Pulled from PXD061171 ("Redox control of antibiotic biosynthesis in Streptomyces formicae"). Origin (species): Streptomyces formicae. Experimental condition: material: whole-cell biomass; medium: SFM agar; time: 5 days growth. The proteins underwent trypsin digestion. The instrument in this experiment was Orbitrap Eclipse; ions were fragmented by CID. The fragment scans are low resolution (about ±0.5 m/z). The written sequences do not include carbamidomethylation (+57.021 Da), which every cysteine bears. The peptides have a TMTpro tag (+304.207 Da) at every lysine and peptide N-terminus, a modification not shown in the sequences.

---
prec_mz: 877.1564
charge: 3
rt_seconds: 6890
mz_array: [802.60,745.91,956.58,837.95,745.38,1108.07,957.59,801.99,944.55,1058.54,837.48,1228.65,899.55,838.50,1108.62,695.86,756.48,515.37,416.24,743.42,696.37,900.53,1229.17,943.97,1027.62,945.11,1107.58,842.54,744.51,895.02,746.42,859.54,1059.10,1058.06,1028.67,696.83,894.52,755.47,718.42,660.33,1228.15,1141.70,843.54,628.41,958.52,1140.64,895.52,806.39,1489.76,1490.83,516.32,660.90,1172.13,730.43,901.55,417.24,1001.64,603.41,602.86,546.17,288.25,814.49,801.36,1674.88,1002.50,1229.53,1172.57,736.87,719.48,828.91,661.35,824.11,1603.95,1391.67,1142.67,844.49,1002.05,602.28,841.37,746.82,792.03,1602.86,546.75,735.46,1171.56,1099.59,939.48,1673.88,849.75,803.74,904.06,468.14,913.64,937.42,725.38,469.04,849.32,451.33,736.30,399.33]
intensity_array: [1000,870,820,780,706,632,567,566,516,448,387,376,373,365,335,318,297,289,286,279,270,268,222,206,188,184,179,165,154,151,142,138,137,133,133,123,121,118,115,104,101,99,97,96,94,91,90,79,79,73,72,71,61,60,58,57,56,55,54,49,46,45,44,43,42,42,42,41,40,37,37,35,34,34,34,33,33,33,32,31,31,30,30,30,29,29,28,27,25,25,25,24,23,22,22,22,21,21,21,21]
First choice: QGDLPEFLDAVLAGGVDIVQLR
Match probability: 0.99
Modified residues: only the fixed ones
Calculated mass: 2628.4448 Da
Precursor error: +1.0 ppm
Share of listed intensity explained: 56%
Bond coverage: 15 of 21
Protein match: Thiamine-phosphate synthase (thiE, A0A291Q6I7)
Protein positions: 25-46
Taxon: Streptomyces formicae
Order not shown by the fragments: Q1-L4, P5-E6, F7-D9
Marked peaks: 288.25: y2 | 416.24: y3 | 417.24: y3 iso1 | 515.37: y4 | 516.32: y4 iso1 | 628.41: y5 | 660.33: b9++ | 695.86: b10++ | 718.42: b4 | 719.48: b4 iso1 | 725.38: y6-H2O | 743.42: y6 | 744.51: y6 iso1 | 745.38: b11++ | 801.99: b12++ | 837.95: b13++ | 842.54: y7 | 894.52: b15++ | 899.55: y8 | 900.53: y8 iso1 | 943.97: b16++ | 944.55: b6 | 956.58: y9 | 957.59: y9 iso1 | 1001.64: b17++ | 1027.62: y10 | 1028.67: y10 iso1 | 1058.54: b18++ | 1108.07: b19++ | 1140.64: y11 | 1171.56: b20++ | 1228.65: b21++ | 1489.76: b11 | 1490.83: b11 iso1 | 1602.86: b12 | 1603.95: b12 iso1 | 1673.88: b13